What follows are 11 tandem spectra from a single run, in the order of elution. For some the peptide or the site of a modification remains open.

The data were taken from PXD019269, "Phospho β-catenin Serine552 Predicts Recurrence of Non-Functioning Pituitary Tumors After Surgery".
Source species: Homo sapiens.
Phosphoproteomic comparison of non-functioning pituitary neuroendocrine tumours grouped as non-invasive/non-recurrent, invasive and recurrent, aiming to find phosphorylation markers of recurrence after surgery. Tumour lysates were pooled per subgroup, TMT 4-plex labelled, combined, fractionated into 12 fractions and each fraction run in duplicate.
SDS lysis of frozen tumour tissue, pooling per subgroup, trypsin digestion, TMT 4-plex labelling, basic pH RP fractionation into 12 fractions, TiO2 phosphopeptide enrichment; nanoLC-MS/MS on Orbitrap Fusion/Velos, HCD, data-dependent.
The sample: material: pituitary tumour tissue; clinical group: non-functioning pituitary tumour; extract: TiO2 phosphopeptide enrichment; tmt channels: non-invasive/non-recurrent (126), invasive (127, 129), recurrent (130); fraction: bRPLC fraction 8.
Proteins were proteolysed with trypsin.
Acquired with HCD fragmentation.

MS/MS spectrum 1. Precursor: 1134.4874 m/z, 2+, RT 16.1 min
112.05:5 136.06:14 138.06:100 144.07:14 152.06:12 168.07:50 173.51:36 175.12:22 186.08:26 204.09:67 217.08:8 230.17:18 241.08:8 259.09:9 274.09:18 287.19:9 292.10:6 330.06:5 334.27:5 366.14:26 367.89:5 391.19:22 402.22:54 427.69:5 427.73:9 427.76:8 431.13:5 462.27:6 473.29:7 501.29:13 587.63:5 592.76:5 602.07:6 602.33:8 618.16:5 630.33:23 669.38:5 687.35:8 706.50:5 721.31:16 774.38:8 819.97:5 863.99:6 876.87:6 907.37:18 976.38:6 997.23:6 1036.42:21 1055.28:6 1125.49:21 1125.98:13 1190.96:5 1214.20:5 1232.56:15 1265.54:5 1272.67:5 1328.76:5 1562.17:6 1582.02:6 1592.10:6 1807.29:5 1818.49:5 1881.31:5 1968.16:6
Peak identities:
175.12: y1
391.19: y3
721.31: y7
907.37: y9
1036.42: y10
287.19: b1
402.22: b2
501.29: b3
630.33: b4
687.35: b5
774.38: b6
1232.56: b10
473.29: a3
602.33: a4
1125.49: parent-H2O^2
1125.98: parent-NH3^2
230.17: cleaved tag
Proposed peptides:
1. [TMT6plex]-GDVEGSQSQDEGEGSGESER | 0.99
Monoisotopic mass: 2266.9625 Da

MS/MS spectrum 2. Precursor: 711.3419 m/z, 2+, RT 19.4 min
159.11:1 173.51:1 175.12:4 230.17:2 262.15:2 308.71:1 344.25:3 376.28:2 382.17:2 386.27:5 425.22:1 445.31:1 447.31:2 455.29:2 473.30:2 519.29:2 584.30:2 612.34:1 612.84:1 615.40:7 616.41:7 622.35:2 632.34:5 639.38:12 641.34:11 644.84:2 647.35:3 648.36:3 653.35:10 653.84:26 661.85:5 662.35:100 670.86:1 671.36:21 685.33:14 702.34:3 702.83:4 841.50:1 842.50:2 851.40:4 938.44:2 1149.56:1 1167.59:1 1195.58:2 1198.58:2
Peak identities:
175.12: y1
262.15: y2
425.22: y3
685.33: y5
386.27: b1
473.30: b2
851.40: y7-H3PO4
938.44: y8-H3PO4
455.29: b2-H2O
639.38: b4-H3PO4
445.31: a2
662.35: parent-H3PO4^2
702.34: parent-H2O^2
702.83: parent-NH3^2
230.17: cleaved tag
Proposed peptides:
1. [TMT6plex]-RSPS[Phospho]PYYSR | 0.98
Monoisotopic mass: 1420.6703 Da

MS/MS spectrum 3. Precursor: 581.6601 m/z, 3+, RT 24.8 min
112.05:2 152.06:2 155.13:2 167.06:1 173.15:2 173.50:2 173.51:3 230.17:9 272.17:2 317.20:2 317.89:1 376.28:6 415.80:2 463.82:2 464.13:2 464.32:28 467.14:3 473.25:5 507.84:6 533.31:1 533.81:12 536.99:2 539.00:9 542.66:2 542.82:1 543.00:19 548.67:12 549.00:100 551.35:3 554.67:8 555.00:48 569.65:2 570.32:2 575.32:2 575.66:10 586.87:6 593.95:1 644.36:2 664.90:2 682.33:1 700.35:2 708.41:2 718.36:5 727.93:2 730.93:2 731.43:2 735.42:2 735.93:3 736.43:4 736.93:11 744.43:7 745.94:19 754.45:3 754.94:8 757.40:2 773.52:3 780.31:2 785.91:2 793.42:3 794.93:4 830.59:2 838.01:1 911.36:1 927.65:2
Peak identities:
376.28: y1
830.59: y3
415.80: y3^2
927.65: y4
464.32: y4^2
507.84: y5^2
551.35: y6^2
586.87: y7^2
317.20: b1
664.90: y9-H3PO4^2
473.25: b3-H3PO4
718.36: b6-H3PO4
549.00: parent-H3PO4^3
575.66: parent-H2O^3
230.17: cleaved tag
Proposed peptides:
1. [TMT6plex]-SSS[Phospho]ASSPPK[TMT6plex]K[TMT6plex] | 0.55
2. [TMT6plex]-SS[Phospho]SASSPPK[TMT6plex]K[TMT6plex] | 0.40

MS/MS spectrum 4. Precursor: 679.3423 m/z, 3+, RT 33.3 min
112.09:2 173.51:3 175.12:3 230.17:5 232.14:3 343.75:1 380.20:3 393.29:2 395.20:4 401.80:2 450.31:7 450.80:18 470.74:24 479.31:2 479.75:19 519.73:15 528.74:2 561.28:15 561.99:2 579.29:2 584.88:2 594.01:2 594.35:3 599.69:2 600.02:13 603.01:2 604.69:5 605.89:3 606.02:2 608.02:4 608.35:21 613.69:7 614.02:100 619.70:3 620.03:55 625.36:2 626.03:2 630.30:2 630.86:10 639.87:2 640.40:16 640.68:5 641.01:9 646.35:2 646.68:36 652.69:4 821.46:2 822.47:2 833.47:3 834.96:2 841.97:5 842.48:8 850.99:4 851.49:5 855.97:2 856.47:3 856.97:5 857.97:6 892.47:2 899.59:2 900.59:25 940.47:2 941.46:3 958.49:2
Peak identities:
175.12: y1
232.14: y2
395.20: y3
343.75: b2^2
393.29: b3^2
900.59: b4
450.80: b4^2
479.31: b5^2
605.89: b7^2
561.28: y5-H3PO4
519.73: y9-H3PO4^2
640.40: b8-H3PO4^2
646.68: parent-H3PO4^3
112.09: Imm-R-NH3
230.17: cleaved tag
Proposed peptides:
1. [TMT6plex]-VK[TMT6plex]VDGPRS[Phospho]PS[Phospho]YGR | 0.99
Monoisotopic mass: 2035.0059 Da

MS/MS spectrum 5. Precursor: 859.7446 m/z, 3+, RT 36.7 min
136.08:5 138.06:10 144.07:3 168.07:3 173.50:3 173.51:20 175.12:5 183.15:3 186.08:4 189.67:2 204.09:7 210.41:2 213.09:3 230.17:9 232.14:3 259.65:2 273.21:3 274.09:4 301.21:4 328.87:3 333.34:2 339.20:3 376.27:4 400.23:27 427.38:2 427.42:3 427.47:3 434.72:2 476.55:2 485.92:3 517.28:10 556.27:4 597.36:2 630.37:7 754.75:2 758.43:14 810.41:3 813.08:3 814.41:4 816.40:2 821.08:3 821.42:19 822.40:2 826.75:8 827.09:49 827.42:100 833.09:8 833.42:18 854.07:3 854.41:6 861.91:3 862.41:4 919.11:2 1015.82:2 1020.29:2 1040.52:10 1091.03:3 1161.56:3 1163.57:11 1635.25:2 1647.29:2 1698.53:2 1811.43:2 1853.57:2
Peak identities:
175.12: y1
232.14: y2
400.23: y4
301.21: b1
517.28: b3
630.37: b4
758.43: b5
434.72: y8-H3PO4^2
556.27: y10-H3PO4^2
1040.52: b17-H3PO4^2
273.21: a1
827.09: parent-H3PO4^3
854.07: parent-NH3^3
339.20: internal-IQP
230.17: cleaved tag
827.42: parent-H3PO4^3 M+1
854.41: parent-NH3^3 M+1
Proposed peptides:
1. [TMT6plex]-ASEIQPLQGTNENRENS[Phospho]PAGR | 0.90
Monoisotopic mass: 2576.2183 Da

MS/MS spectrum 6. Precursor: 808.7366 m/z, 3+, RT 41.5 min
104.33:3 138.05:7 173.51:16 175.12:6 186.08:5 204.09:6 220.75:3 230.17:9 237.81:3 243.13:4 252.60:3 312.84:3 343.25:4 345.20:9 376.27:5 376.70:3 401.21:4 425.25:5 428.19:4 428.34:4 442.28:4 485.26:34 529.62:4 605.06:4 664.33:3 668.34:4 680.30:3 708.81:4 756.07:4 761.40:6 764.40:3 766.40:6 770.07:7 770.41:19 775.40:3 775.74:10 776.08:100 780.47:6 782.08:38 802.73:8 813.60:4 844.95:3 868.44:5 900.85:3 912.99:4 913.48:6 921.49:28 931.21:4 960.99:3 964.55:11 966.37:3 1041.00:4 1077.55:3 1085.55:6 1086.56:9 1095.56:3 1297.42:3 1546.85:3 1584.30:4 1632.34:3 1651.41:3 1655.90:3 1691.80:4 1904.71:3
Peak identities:
175.12: y1
442.28: y4
780.47: y8
964.55: y10
766.40: y16^2
921.49: y19^2
345.20: b1
680.30: b11^2
425.25: y4-NH3
485.26: b3-H3PO4
776.08: parent-H3PO4^3
802.73: parent-H2O^3
230.17: cleaved tag
Proposed peptides:
1. [TMT6plex]-DAS[Phospho]PGRGSHGQTPSPGALPLGR | 0.90
Monoisotopic mass: 2423.1910 Da

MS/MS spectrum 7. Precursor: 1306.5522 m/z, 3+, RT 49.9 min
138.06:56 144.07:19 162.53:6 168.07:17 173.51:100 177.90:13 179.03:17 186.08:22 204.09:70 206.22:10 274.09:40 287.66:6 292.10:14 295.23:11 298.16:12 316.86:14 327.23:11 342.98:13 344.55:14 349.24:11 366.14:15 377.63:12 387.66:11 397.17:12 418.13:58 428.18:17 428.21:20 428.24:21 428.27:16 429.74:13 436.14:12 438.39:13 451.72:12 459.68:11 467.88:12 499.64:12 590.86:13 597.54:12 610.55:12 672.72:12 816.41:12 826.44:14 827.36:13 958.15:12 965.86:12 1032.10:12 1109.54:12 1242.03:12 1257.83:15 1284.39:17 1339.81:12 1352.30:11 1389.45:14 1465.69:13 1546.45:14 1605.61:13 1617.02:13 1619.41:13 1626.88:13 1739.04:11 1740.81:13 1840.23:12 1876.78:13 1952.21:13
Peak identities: no ion series assigned
Proposed peptides: unidentified

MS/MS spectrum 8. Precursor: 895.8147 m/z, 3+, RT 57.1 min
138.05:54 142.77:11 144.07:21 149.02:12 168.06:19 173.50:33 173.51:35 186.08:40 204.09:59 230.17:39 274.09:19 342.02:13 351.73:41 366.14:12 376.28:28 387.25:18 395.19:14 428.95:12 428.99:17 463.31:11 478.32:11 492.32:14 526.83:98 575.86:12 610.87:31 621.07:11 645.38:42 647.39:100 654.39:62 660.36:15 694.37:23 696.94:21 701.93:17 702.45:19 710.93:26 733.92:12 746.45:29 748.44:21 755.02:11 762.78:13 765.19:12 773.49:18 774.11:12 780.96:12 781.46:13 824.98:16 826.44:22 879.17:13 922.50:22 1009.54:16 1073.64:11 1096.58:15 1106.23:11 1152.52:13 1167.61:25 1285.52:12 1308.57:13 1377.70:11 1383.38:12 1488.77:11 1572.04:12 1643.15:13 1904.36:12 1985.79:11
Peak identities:
376.28: y1
463.31: y2
647.39: y4
748.44: y5
922.50: y7
1009.54: y8
1096.58: y9
1167.61: y10
702.45: b2
351.73: b2^2
773.49: b3
387.25: b3^2
492.32: b5^2
526.83: b6-H3PO4^2
610.87: b8-H3PO4^2
654.39: b9-H3PO4^2
694.37: b9-H2O^2
710.93: b10-H3PO4^2
746.45: b11-H3PO4^2
230.17: cleaved tag
Proposed peptides:
1. [TMT6plex]-K[TMT6plex]DAPIS[Phospho]PASIASSSSTPSSK[TMT6plex] | 0.99
Monoisotopic mass: 2684.4242 Da

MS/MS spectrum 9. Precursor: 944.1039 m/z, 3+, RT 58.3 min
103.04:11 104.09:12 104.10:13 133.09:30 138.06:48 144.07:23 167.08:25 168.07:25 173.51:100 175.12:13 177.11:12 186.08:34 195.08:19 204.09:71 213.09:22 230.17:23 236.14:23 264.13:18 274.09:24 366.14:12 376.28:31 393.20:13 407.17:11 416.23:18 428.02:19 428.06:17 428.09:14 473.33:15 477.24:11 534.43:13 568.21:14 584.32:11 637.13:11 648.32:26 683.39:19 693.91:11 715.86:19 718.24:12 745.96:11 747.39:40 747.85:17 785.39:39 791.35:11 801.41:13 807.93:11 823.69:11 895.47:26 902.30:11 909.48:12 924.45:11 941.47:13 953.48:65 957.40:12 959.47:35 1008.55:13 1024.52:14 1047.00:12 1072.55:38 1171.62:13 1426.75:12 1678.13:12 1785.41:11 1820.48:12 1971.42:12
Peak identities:
175.12: y1
416.23: y4
785.39: y8
393.20: y8^2
953.48: y10
477.24: y10^2
1024.52: y11
747.85: y15^2
648.32: b4
747.39: b5
959.47: b7
1072.55: b8
715.86: y15-CH4SO^2
584.32: b4-CH4SO
683.39: b5-CH4SO
895.47: b7-CH4SO
1008.55: b8-CH4SO
230.17: cleaved tag
Proposed peptides:
1. [TMT6plex]-AAEM[Oxidation]VPDLPS[Phospho]PPM[Oxidation]EAPAPASNPSGR | 0.90
Monoisotopic mass: 2829.2917 Da

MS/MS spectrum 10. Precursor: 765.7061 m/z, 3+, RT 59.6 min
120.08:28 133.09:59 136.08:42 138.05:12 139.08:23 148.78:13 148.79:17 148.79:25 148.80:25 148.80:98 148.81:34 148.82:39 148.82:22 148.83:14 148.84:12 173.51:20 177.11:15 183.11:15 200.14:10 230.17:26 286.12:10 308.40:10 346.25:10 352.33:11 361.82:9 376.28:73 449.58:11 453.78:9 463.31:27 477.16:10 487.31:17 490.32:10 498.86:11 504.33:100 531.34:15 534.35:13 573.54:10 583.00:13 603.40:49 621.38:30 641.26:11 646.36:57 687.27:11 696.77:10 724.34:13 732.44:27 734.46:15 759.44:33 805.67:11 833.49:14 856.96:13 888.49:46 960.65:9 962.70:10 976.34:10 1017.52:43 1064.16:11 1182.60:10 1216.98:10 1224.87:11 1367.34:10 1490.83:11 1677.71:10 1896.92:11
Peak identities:
376.28: y1
504.33: y2
603.40: y3
732.44: y4
833.49: y5
531.34: b3
646.36: b4
759.44: b5
888.49: b6
1017.52: b7
487.31: y2-NH3
136.08: Imm-Y
230.17: cleaved tag
Proposed peptides:
1. [TMT6plex]-TSLDIEEYS[Phospho]DTEVQK[TMT6plex] | 0.70
2. [TMT6plex]-TSLDIEEY[Phospho]SDTEVQK[TMT6plex] | 0.30

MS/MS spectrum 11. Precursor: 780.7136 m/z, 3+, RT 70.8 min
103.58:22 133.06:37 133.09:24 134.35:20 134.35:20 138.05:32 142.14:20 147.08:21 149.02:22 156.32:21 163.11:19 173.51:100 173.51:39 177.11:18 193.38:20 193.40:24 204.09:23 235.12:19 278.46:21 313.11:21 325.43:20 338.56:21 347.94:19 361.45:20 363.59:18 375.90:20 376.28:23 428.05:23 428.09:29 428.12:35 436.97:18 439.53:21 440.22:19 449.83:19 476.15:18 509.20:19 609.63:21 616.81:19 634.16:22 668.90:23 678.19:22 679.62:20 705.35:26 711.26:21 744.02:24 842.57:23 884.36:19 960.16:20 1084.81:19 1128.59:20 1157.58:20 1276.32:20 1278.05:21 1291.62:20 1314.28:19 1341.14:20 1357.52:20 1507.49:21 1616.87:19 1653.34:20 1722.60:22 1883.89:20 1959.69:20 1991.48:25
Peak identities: no ion series assigned
Proposed peptides: none found